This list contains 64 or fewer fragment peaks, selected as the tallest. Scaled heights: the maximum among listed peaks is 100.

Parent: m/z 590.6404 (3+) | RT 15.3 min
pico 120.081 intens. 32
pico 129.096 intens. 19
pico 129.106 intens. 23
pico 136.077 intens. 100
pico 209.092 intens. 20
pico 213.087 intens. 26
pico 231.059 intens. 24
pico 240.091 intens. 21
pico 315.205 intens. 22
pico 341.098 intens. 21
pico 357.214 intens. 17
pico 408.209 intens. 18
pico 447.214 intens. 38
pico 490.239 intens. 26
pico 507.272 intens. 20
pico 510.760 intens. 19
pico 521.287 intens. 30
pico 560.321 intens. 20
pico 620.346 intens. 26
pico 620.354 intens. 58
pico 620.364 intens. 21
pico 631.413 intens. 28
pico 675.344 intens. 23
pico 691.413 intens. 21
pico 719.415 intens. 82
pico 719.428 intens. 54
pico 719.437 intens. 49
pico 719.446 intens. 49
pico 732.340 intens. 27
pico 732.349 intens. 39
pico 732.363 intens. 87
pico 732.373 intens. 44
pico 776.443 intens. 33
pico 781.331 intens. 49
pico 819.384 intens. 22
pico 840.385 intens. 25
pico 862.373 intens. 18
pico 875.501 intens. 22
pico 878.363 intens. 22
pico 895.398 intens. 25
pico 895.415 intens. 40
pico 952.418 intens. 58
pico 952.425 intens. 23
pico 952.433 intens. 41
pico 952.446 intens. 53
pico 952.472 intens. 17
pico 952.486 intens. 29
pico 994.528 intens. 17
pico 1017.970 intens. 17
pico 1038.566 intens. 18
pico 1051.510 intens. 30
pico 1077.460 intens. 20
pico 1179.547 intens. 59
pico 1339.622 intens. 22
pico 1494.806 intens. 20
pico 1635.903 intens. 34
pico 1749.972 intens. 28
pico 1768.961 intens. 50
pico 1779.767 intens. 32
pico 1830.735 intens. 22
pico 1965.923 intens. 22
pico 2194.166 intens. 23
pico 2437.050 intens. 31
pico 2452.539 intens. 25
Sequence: VNHGVLVVGYGDLNGKE
Est. probability: 99%
Lower-ranked matches: none close
Elemental formula: C78H124N22O25
Monoisotopic mass: 1768.9108 Da
Precursor mass error: -6.4 ppm
Explained intensity: 26%
Cleavages seen: 8 of 16
Source protein: Cathepsin S (CTSS, P25774)
Organism: Homo sapiens
Stretches of unproven order: V1-V5, D12-L13, N14-E17
Annotation: 136.077 immonium Y, 719.415 b7, 620.354 b6, 952.433 y9, 895.415 y8, 732.349 y7, 447.214 y4, 1051.510 y10, 490.239 b5-17, 675.344 y6, 875.501 b9, 507.272 b5, 1038.566 b10

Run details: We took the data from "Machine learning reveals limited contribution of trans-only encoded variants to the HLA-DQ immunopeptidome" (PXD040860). Species sampled: Homo sapiens. The sample: run type: fraction series; strain: IHW09004; material: HLA-homozygous B lymphoblastoid cells; medium: RPMI with 15% fetal bovine serum and sodium pyruvate; extract: HLA-DQ-bound peptides (SPVL3 antibody affinity eluate); fraction: RP-HPLC fraction 20. The peptides went into the measurement without being digested by a protease. Mass spectrometer used: TripleTOF 5600.